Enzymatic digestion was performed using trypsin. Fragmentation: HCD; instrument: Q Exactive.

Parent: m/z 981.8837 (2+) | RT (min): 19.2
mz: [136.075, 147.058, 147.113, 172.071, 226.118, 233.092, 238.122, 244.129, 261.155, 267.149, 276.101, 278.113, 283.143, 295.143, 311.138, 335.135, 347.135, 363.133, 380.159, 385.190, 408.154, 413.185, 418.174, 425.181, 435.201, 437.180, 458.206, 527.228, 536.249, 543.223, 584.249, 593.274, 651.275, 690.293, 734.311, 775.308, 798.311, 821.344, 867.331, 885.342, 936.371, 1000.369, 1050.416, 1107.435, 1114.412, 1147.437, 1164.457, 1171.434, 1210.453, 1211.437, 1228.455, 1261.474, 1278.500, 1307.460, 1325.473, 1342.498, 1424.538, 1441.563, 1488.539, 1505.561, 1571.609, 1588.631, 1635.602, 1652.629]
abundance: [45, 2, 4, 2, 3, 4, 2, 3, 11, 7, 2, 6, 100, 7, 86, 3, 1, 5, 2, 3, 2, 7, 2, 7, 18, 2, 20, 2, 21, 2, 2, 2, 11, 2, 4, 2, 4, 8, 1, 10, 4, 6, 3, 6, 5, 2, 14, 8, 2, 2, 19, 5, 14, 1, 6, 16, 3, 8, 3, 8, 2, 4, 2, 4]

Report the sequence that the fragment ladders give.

At charge 2+, a precursor m/z of 981.8837 gives a neutral mass of 1961.753 Da.

y series, read from the C-terminus, beginning at water plus a proton (19.018):
y1 147.113: +128.095 = K
y2 261.155: +114.042 = N
y ion 435.201: +174.046 = maybe S + S
y ion 536.249: +101.048 = T
y ion 651.275: +115.026 = D
y ion 798.311: +147.036 = M(+15.99)
y ion 885.342: +87.031 = S
y ion 1000.369: +115.027 = D
y ion 1114.412: +114.043 = N
y ion 1171.434: +57.022 = G
y ion 1228.455: +57.021 = G
y ion 1342.498: +114.043 = N
y ion 1505.561: +163.063 = Y
y ion 1652.629: +147.068 = F
From: last y ion; to: whole peptide (MH+); difference: 310.13 = a gap consistent with F + Y

From the N-terminus, the b series, with one proton (1.007) as its origin:
b2 311.138: +310.131 = a gap consistent with F + Y
b3 458.206: +147.068 = F

What the steps support is [310.131]FYNGGNDSM(+15.99)DT[174.046]NK; they leave the rest open.

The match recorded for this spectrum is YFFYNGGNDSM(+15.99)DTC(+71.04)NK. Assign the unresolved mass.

- YF: calculated 310.132, observed 310.131
- C(+71.04): calculated 174.046, observed 174.046
Peptide mass: 1961.756 Da (calculated).

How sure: good
Matched peaks: y1 = 147.113, y2 = 261.155, y3 = 435.201, y4 = 536.249, y5 = 651.275, y6 = 798.311, y7 = 885.342, y8 = 1000.369, y9 = 1114.412, y10 = 1171.434, y11 = 1228.455, y12 = 1342.498, y13 = 1505.561, y14 = 1652.629, b2 = 311.138, b3 = 458.206, y2-NH3 = 244.129, y3-NH3 = 418.174, y6-CH4SO = 734.311, y7-CH4SO = 821.344, y7-H2O = 867.331, y8-CH4SO = 936.371, y9-CH4SO = 1050.416, y10-CH4SO = 1107.435, y11-CH4SO = 1164.457, y11-H2O = 1210.453, y11-NH3 = 1211.437, y12-CH4SO = 1278.500, y12-NH3 = 1325.473, y13-CH4SO = 1441.563, y13-NH3 = 1488.539, y14-CH4SO = 1588.631, y14-NH3 = 1635.602, b6-NH3 = 775.308, b10-H2O = 1147.437, a2 = 283.143, internal-NG = 172.071, internal-FF-CO = 267.149, internal-TC(+71.04) = 276.101, internal-YN = 278.113, internal-FF = 295.143, internal-YNG = 335.135, internal-FYN = 425.181, Y immonium = 136.075